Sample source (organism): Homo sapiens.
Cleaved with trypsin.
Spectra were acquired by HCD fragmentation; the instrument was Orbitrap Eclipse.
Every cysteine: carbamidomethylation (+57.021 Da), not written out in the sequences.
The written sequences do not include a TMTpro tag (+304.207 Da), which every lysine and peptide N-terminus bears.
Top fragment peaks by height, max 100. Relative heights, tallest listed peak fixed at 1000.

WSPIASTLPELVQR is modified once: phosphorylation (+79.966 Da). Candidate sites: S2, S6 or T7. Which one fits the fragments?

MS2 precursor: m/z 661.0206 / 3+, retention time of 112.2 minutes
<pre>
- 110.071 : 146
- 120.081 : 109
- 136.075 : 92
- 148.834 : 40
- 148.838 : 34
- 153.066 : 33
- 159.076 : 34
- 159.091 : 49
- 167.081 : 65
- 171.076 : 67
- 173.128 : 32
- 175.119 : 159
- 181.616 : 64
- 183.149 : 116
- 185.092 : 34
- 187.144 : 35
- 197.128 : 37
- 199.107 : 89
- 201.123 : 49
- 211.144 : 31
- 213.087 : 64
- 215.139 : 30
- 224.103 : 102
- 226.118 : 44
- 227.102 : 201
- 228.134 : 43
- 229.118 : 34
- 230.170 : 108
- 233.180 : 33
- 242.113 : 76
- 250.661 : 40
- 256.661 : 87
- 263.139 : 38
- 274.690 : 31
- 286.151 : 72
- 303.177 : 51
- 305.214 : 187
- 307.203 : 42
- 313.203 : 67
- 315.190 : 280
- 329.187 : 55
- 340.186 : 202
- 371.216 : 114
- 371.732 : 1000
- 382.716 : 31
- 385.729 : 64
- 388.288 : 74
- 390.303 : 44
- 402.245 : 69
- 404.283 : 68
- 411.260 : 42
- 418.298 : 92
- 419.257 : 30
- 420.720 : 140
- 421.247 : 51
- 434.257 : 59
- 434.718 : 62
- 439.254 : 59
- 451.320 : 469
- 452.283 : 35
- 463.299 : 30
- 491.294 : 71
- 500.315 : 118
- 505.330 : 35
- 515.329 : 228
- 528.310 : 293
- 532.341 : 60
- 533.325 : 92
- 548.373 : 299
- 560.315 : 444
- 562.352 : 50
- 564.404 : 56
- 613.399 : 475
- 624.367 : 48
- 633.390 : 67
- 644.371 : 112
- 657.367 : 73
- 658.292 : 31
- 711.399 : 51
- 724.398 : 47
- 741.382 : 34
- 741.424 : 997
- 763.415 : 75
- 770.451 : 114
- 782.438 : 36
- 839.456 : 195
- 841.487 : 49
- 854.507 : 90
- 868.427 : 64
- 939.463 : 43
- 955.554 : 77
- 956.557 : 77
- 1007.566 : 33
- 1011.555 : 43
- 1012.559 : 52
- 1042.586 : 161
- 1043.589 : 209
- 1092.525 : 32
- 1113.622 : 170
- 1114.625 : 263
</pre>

Putting the modification on S2 matches b4 at 868.427, y9 at 1042.586 and y10 at 1113.622; putting it on S6 does not. It is S2, and not T7, that fits y8 at 955.554, y9 at 1042.586 and y10 at 1113.622. Site assignment: S2 (WS(+79.97)PIASTLPELVQR).

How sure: confident, 99%
Fragment assignments: y1 at 175.119 | y2 at 303.177 | y3 at 402.245 | y4 at 515.329 | y5 at 644.371 | y6 at 741.424 | y6 2+ at 371.216 | y7 at 854.507 | y8 at 955.554 | y9 at 1042.586 | y10 at 1113.622 | b1 at 491.294 | b2 at 658.292 | b4 at 868.427 | b5 at 939.463 | y2-NH3 at 286.151 | y6-NH3 at 724.398 | b2-H3PO4 at 560.315 | b3-H3PO4 at 657.367 | b4-H3PO4 at 770.451 | b5-H3PO4 at 841.487 | a1 at 463.299 | LPE internal at 340.186 | PELV internal at 439.254 | imm(W) at 159.091 | intact tag at 305.214 | y8 iso1 at 956.557 | y9 iso1 at 1043.589